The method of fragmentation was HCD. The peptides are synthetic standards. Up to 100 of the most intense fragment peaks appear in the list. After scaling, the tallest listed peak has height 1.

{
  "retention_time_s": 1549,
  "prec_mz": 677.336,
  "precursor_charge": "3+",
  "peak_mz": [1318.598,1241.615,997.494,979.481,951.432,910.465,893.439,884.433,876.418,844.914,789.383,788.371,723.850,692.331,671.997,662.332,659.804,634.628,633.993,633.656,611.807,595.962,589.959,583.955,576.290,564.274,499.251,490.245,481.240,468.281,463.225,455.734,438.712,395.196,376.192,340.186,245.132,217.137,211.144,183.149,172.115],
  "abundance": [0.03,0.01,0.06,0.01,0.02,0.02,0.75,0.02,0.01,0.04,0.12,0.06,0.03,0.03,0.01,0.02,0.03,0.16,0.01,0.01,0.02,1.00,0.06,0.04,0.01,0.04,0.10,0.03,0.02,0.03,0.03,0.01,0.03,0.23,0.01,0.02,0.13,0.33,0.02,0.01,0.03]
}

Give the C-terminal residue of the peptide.
R (arginine).

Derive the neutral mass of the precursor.
By the relation M = (m/z − 1.00728) × 3, M is 2028.986 Da.

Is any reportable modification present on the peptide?
None to report.

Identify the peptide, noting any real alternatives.
MIPLEKPGSGGSSPGATSGSGR
Probability: 99%

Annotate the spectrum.
ion	m/z
int. IP-CO	183.149
int. IP	211.144
a2	217.137
b2	245.132
int. PLE	340.186
y4	376.192
y9++	395.196
y10++	438.712
y5	463.225
int. PLEK	468.281
y6	564.274
y20+++	595.962
y21+++	633.656
y21+++ isotope	633.993
y16++	659.804
y8	692.331
y17++	723.850
y18++	788.371
y9	789.383
y19++	844.914
y10	876.418
y20-H2O++	884.433
y20++	893.439
b13	1241.615
y16	1318.598